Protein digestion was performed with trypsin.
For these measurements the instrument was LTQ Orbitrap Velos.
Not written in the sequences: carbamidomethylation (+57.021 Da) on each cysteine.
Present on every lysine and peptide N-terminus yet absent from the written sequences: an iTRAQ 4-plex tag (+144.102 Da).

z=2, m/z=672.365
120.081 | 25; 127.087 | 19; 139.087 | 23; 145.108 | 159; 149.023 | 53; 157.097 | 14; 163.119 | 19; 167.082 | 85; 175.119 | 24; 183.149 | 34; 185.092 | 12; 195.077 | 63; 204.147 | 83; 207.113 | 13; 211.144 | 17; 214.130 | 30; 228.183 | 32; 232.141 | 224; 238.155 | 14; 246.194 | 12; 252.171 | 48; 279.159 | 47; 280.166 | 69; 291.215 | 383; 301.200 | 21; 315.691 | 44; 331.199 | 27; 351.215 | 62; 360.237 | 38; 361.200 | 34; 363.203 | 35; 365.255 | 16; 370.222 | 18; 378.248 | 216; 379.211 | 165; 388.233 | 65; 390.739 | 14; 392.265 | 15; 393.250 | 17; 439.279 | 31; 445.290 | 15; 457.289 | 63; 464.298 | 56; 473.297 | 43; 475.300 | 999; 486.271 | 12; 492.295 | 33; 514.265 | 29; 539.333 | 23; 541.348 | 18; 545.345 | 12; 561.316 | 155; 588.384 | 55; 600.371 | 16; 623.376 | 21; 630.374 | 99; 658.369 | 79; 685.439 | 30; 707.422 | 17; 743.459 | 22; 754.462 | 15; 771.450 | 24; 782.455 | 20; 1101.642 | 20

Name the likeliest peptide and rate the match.
SFIS(+79.97)PIPSK
ID confidence: 0.99

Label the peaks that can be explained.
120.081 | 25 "imm(F)"; 127.087 | 19 "?"; 139.087 | 23 "?"; 145.108 | 159 "intact tag"; 149.023 | 53 "?"; 157.097 | 14 "internal PS-28"; 163.119 | 19 "?"; 167.082 | 85 "internal PS-18"; 175.119 | 24 "?"; 183.149 | 34 "internal PI-28"; 185.092 | 12 "internal PS"; 195.077 | 63 "?"; 204.147 | 83 "a1"; 207.113 | 13 "?"; 211.144 | 17 "internal PI"; 214.130 | 30 "?"; 228.183 | 32 "?"; 232.141 | 224 "b1"; 238.155 | 14 "?"; 246.194 | 12 "?"; 252.171 | 48 "?"; 279.159 | 47 "?"; 280.166 | 69 "?"; 291.215 | 383 "y1"; 301.200 | 21 "?"; 315.691 | 44 "?"; 331.199 | 27 "?"; 351.215 | 62 "a2"; 360.237 | 38 "y2-18"; 361.200 | 34 "b2-18"; 363.203 | 35 "?"; 365.255 | 16 "?"; 370.222 | 18 "?"; 378.248 | 216 "y2"; 379.211 | 165 "b2"; 388.233 | 65 "?"; 390.739 | 14 "?"; 392.265 | 15 "?"; 393.250 | 17 "?"; 439.279 | 31 "?"; 445.290 | 15 "?"; 457.289 | 63 "y3-18"; 464.298 | 56 "a3"; 473.297 | 43 "?"; 475.300 | 999 "y3"; 486.271 | 12 "?"; 492.295 | 33 "b3"; 514.265 | 29 "?"; 539.333 | 23 "?"; 541.348 | 18 "?"; 545.345 | 12 "?"; 561.316 | 155 "b4-98"; 588.384 | 55 "y4"; 600.371 | 16 "?"; 623.376 | 21 "precursor-98^2+"; 630.374 | 99 "?"; 658.369 | 79 "b5-98"; 685.439 | 30 "y5"; 707.422 | 17 "?"; 743.459 | 22 "?"; 754.462 | 15 "y6-98"; 771.450 | 24 "b6-98"; 782.455 | 20 "?"; 1101.642 | 20 "?"

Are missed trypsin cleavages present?
Missed cleavages: none.

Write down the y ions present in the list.
y1, y2, y3, y4 and y5.

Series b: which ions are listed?
b1, b2 and b3.

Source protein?
Transcription factor 20 (TCF20, Q9UGU0), residues 1259 to 1267.